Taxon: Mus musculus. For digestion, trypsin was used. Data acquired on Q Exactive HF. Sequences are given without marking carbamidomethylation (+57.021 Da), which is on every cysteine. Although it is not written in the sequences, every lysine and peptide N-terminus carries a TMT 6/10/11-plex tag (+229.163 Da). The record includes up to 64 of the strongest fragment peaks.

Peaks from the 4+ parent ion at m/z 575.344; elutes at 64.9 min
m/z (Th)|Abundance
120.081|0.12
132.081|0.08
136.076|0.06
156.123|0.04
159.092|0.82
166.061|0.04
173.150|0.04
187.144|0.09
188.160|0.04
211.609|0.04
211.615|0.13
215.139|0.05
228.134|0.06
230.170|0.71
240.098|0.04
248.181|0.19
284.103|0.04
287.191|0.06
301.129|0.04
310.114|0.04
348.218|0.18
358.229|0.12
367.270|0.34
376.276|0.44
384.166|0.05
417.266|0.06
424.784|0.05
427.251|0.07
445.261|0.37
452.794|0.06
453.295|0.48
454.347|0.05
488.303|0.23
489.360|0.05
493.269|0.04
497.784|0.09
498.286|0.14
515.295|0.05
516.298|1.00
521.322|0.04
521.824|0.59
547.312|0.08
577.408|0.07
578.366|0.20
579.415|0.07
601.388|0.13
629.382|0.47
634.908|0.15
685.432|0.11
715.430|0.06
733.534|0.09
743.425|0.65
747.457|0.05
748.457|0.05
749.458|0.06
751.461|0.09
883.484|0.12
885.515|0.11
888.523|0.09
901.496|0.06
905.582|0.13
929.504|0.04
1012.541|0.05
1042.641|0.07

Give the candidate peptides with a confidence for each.
GASAINWTLIHGDKK (99%)

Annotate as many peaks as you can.
376.276 -> y1, 733.534 -> y2, 367.270 -> y2²⁺, 424.784 -> y3²⁺, 905.582 -> y4, 453.295 -> y4²⁺, 1042.641 -> y5, 521.824 -> y5²⁺, 348.218 -> y5³⁺, 578.366 -> y6²⁺, 634.908 -> y7²⁺, 685.432 -> y8²⁺, 287.191 -> b1, 358.229 -> b2, 445.261 -> b3, 516.298 -> b4, 629.382 -> b5, 743.425 -> b6, 929.504 -> b7, 427.251 -> b3-H2O, 498.286 -> b4-H2O, 1012.541 -> b8-H2O, 417.266 -> a3, 488.303 -> a4, 601.388 -> a5, 715.430 -> a6, 187.144 -> TL-CO internal, 215.139 -> TL internal, 228.134 -> IN internal, 301.129 -> NW internal, 310.114 -> HGD internal, 159.092 -> imm(W), 230.170 -> whole tag

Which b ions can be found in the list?
b1, b2, b3, b4, b5, b6 and b7.

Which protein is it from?
Cytosolic 10-formyltetrahydrofolate dehydrogenase (Aldh1l1, Q8R0Y6), residues 115 to 129.